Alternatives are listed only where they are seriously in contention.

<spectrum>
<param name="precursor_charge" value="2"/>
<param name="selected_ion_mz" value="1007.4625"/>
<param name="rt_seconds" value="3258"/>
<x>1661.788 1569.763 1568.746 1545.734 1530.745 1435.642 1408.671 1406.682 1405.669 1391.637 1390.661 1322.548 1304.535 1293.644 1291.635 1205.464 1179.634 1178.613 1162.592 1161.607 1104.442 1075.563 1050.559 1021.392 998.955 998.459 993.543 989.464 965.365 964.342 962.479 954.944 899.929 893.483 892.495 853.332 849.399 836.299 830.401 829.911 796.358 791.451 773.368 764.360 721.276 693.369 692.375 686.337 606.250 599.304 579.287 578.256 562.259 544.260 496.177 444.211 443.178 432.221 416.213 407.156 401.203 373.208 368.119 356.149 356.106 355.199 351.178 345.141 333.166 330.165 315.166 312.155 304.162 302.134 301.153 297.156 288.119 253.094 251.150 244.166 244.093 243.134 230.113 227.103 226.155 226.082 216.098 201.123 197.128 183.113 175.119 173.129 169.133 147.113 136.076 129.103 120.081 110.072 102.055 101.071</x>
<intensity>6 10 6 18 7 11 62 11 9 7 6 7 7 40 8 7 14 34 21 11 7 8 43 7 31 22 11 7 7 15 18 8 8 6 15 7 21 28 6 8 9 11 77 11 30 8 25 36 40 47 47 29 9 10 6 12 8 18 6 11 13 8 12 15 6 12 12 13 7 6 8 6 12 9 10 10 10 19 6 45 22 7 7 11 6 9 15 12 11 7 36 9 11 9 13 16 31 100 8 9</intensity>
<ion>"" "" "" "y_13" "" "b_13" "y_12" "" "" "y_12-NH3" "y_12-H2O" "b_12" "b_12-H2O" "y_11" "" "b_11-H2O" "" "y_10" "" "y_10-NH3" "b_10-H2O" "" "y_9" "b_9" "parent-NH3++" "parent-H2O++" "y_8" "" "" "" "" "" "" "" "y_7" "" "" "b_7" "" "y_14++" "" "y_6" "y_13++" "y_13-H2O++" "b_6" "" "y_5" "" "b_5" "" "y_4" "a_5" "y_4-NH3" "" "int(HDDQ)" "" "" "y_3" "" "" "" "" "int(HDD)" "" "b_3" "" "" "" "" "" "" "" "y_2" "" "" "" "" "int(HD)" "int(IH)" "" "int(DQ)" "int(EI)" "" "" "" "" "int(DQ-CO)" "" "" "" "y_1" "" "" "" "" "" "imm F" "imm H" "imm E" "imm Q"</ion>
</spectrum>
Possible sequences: {"(-17.03)-QDEIHDDQGTTVIFQER": 0.99}
Elemental formula: C85H128N24O33
Monoisotopic mass: 2012.9076 Da
Precursor error: +1.4 ppm
Bonds covered: 14 of 16
Protein match: Regulator of microtubule dynamics protein 2 (RMDN2, Q96LZ7)
Organism: Homo sapiens
Neutral mass: 2012.910 Da
Likely interfering peptide: VTNEYNESLLYSPEEPK/2 at m/z 1006.48, with y_1 147.113, b_2 201.123, y_2 244.166, b_3 315.166, y_3 373.208, b_4 444.211, y_5 599.304, y_6 686.337, y_7 849.399, y_8 962.479, y_9 1075.563, y_11 1291.635, y_13 1568.746

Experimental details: Sample origin: Homo sapiens. Sample conditions: material: liver tissue; method: LC-MS/MS, Q Exactive HF. Fragmentation mode: HCD.